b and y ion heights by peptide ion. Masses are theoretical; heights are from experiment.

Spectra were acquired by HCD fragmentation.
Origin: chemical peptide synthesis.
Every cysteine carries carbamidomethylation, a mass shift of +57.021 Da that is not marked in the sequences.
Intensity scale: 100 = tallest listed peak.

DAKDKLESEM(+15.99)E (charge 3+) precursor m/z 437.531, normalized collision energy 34
148.060|100 y1;
187.071|34 b2;
279.648|2 b5 2+;
295.096|6 y2;
315.166|12 b3;
336.190|13 b6 2+;
400.711|13 b7 2+;
430.193|25 b4;
441.200|1 y7 2+;
444.227|19 b8 2+;
508.748|45 b9 2+;
558.288|16 b5;
582.266|7 b10 2+;
671.372|6 b6;
800.415|8 b7;
887.447|3 b8;
1016.490|3 b9

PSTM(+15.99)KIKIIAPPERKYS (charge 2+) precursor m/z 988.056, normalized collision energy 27
397.208|5 y3;
433.175|6 b4;
553.309|9 y4;
561.270|17 b5;
674.354|28 b6;
771.972|5 y13 2+;
779.405|6 y6;
789.955|6 b14 2+;
802.449|13 b7;
854.003|13 b15 2+;
876.457|100 y7;
896.013|9 y15 2+;
915.533|18 b8;
935.535|22 b16 2+;
939.529|7 y16 2+;
947.495|57 y8;
1028.617|21 b9;
1060.579|44 y9;
1099.654|47 b10;
1173.663|33 y10;
1301.758|34 y11;
1414.842|12 y12

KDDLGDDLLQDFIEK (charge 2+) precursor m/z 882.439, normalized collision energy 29
147.113|51 y1;
244.129|42 b2;
276.155|90 y2;
359.156|57 b3;
389.239|43 y3;
472.240|34 b4;
493.245|5 b9 2+;
529.262|14 b5;
536.308|78 y4;
557.275|6 b10 2+;
614.788|35 b11 2+;
644.289|51 b6;
651.335|50 y5;
688.322|9 b12 2+;
759.316|47 b7;
779.393|50 y6;
809.386|4 b14 2+;
872.400|48 b8;
892.477|47 y7;
985.484|62 b9;
1005.562|43 y8;
1113.542|25 b10;
1120.589|52 y9;
1228.569|85 b11;
1235.615|23 y10;
1292.637|100 y11;
1375.638|53 b12;
1405.721|38 y12;
1488.722|37 b13;
1520.748|30 y13;
1617.764|20 b14;
1635.775|39 y14

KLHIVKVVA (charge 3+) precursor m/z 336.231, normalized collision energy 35
189.123|61 y2;
190.126|19 b3 2+;
242.186|21 b2;
246.668|2 b4 2+;
288.192|12 y3;
296.202|5 b5 2+;
314.723|2 y6 2+;
360.250|21 b6 2+;
379.245|100 b3;
383.253|41 y7 2+;
409.784|19 b7 2+;
416.287|48 y4;
439.795|13 y8 2+;
492.329|24 b4;
515.355|31 y5;
591.398|40 b5;
628.439|6 y6;
719.493|11 b6;
818.561|4 b7

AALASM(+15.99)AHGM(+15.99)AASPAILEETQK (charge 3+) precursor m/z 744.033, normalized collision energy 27
143.081|33 b2;
147.113|14 y1;
253.134|7 y4 2+;
256.166|46 b3;
275.171|5 y2;
327.203|14 b4;
376.219|9 y3;
487.215|13 b10 2+;
514.785|80 y9 2+;
522.734|22 b11 2+;
558.301|9 y10 2+;
601.768|16 b13 2+;
634.304|37 y5;
650.295|11 b14 2+;
685.813|11 b15 2+;
731.366|16 y14 2+;
747.388|59 y6;
799.896|12 y15 2+;
835.414|7 y16 2+;
860.472|25 y7;
908.932|8 y17 2+;
931.509|17 y8;
952.448|62 y18 2+;
978.464|12 b20 2+;
987.967|100 y19 2+;
1028.562|72 y9;
1044.509|40 y20 2+;
1115.594|34 y10;
1202.529|23 b13;
1370.619|8 b15

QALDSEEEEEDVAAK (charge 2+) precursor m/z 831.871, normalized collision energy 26
147.113|23 y1;
200.103|71 b2;
218.150|36 y2;
289.187|64 y3;
313.187|59 b3;
388.255|28 y4;
428.214|17 b4;
503.282|20 y5;
515.246|6 b5;
618.267|6 y11 2+;
632.325|28 y6;
644.289|7 b6;
675.781|8 y12 2+;
732.323|18 y13 2+;
761.368|51 y7;
767.841|4 y14 2+;
773.331|6 b7;
890.410|68 y8;
902.374|3 b8;
1019.453|100 y9;
1031.416|3 b9;
1148.495|63 y10;
1160.459|2 b10;
1235.527|93 y11;
1275.486|6 b11;
1350.554|95 y12;
1374.554|5 b12;
1445.591|6 b13;
1463.638|68 y13;
1534.676|10 y14